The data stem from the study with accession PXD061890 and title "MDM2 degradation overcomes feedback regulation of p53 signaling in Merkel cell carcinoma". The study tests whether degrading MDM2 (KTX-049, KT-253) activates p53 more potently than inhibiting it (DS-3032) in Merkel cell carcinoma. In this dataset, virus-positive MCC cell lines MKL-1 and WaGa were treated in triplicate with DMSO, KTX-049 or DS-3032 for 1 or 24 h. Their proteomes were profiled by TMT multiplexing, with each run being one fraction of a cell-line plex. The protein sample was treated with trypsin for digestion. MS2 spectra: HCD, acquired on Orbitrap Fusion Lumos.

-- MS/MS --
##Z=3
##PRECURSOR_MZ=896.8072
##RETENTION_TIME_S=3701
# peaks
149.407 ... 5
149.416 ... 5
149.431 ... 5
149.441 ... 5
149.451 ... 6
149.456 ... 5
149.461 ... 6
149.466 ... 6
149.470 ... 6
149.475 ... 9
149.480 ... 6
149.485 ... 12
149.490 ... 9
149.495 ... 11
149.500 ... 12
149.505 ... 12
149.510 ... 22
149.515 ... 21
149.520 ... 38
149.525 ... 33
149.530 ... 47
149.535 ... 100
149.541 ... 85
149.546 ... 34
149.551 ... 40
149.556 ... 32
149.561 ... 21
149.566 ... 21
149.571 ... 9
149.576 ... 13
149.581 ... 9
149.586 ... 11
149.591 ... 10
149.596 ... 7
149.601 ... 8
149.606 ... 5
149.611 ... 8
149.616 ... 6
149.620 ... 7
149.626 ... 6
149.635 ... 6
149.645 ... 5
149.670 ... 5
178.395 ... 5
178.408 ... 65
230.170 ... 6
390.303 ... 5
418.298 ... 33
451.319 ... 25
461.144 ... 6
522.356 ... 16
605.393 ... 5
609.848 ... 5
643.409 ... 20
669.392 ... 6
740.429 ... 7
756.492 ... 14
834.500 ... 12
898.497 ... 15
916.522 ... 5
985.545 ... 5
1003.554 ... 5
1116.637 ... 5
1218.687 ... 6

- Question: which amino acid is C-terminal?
  That is lysine (K).

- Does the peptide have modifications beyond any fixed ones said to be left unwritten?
  Yes, the peptide is modified: a TMTpro tag on the N-terminus, carbamidomethylation on C6, carbamidomethylation on C10, oxidation on M19 and a TMTpro tag on K21.

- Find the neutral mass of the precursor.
  By the relation M = (m/z − 1.00728) × 3, M is 2687.400 Da.

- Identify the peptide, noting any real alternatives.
  (tmtpro)-LPGAIC(cam)SLTC(cam)GGADIGTAM(ox)AK(tmtpro) - 99%

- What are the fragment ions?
  a1 = 390.303 | b1 = 418.298 | y1 = 451.319 | y2 = 522.356 | y3-CH4SO = 605.393 | b4 = 643.409 | y3 = 669.392 | y4 = 740.429 | b5 = 756.492 | y6-CH4SO = 834.500 | y6 = 898.497 | b6 = 916.522 | b7-H2O = 985.545 | b7 = 1003.554 | b8 = 1116.637

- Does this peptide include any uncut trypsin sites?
  No missed sites.